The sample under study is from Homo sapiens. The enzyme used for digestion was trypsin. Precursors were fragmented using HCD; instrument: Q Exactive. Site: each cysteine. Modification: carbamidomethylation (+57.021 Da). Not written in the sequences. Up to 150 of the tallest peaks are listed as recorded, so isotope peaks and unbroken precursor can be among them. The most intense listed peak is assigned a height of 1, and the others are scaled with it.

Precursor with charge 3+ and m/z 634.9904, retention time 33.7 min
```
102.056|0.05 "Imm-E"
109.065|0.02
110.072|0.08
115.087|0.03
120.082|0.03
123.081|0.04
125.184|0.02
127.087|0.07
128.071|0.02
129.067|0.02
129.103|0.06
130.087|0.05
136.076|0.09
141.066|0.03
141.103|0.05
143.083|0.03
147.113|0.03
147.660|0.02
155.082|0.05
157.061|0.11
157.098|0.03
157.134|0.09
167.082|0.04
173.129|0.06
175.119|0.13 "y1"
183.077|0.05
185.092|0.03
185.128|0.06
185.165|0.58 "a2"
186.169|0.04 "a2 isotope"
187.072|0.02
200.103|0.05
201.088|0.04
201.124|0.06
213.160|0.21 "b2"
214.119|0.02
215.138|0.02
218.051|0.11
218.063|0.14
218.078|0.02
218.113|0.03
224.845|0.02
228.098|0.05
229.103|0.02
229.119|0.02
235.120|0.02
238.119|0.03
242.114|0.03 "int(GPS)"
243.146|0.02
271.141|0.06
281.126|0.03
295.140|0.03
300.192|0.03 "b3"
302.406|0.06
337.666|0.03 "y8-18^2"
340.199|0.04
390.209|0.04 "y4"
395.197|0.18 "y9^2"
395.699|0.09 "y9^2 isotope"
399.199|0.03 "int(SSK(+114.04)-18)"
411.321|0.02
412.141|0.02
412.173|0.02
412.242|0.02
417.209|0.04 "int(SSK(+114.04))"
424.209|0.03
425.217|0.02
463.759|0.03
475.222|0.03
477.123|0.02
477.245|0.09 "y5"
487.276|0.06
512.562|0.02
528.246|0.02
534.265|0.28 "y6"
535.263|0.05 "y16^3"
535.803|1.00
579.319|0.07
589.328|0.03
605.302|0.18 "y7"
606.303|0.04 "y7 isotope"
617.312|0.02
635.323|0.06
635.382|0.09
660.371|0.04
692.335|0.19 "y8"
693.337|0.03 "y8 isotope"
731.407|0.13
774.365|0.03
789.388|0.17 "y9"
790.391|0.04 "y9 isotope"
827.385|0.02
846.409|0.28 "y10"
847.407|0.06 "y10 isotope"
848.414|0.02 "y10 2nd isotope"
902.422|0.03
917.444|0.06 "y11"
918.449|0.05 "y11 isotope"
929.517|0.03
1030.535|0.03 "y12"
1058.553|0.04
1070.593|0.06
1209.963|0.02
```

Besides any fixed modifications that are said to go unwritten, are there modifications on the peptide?
Yes, the peptide is modified: a diglycine remnant of ubiquitin on K5.

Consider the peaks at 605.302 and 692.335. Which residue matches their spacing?
The step is 87.033; serine (S) has residue mass 87.032 and matches it.

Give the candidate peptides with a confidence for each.
LVSSK(+114.04)EDLAGPSAGSGSAR
Certainty: 99%